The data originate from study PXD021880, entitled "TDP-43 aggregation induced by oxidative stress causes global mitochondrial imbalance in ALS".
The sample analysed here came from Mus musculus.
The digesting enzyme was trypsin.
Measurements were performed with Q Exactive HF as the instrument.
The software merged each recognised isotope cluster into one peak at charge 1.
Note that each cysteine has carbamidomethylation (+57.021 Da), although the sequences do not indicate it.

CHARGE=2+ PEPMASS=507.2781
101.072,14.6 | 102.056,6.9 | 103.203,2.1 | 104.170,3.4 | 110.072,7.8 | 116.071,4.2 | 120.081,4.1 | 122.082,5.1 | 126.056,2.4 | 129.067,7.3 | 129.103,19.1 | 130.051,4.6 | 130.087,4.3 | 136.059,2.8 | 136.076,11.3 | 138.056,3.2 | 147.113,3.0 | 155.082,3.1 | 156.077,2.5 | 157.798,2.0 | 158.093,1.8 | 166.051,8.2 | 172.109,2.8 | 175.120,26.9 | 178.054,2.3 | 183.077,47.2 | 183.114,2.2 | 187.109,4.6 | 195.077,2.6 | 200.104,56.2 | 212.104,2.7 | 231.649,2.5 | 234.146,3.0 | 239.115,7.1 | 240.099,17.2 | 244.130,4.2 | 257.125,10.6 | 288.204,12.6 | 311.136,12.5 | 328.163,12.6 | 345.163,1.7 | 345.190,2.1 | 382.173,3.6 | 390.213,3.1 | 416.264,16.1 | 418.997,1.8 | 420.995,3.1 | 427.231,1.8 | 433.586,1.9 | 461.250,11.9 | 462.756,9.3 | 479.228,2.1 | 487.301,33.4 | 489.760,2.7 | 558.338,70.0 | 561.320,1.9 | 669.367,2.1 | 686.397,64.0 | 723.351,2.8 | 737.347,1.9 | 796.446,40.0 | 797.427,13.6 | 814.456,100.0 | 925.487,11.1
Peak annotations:
ion	m/z
y1 +R	175.120
y2 +I	288.204
y3 +Q	416.264
y4 +A	487.301
y5 +A	558.338
y6 +Q	686.397
y7 +Q	814.456
b2 +AQ	200.104
b3 +Q	328.163
y1-NH3	158.093
y6-NH3	669.367
y7-NH3	797.427
y8-NH3	925.487
b2-NH3	183.077
b3-NH3	311.136
a2	172.109
int(QQ)	257.125
Imm-Q	101.072
Peptide matches:
- AQQQAAQIR, 99%
Modifications: none | Chemical formula: C41H72N16O14 | Precursor mass error: +0.3 ppm | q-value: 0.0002 | Protein: Leucine-rich repeat and coiled-coil domain-containing protein 1 (Lrrcc1, Q69ZB0) | Precursor neutral mass: 1012.542 Da | Residues the ladder does not order: A1-Q2